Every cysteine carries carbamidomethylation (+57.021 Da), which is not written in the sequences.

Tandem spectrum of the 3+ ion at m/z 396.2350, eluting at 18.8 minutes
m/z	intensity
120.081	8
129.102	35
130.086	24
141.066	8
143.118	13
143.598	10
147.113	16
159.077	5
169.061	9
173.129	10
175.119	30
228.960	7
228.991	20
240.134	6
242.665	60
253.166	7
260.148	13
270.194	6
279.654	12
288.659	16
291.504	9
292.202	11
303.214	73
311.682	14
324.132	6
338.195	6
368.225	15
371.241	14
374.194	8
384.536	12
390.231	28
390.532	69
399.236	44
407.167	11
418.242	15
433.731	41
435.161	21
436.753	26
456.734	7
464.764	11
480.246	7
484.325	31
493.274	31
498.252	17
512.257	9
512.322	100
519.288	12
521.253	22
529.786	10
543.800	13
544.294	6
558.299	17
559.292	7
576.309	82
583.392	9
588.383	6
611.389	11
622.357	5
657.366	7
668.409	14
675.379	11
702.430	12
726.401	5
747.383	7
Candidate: LREIVGTDKR
Assignment confidence: confident
Mods: none
Molecular formula: C50H91N17O16
Monoisotopic mass: 1185.6830 Da
Precursor neutral mass: 1185.683 Da
Peak labels: 141.066 [internal-GT-H2O], 143.598 [y2-NH3(2+)], 159.077 [internal-GT], 175.119 [y1], 253.166 [b2-NH3], 260.148 [y4(2+)], 270.194 [b2], 279.654 [y5-H2O(2+)], 288.659 [y5(2+)], 303.214 [y2], 338.195 [y6(2+)], 371.241 [a3], 390.231 [precursor-H2O(3+)], 399.236 [b3], 418.242 [y3], 484.325 [a4], 512.322 [b4], 519.288 [y4], 558.299 [y5-H2O], 576.309 [y5], 583.392 [a5], 611.389 [b5], 657.366 [y6-H2O], 668.409 [b6], 675.379 [y6]

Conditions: The protease here was trypsin. How were the spectra acquired? On Orbitrap Exploris 480, using HCD.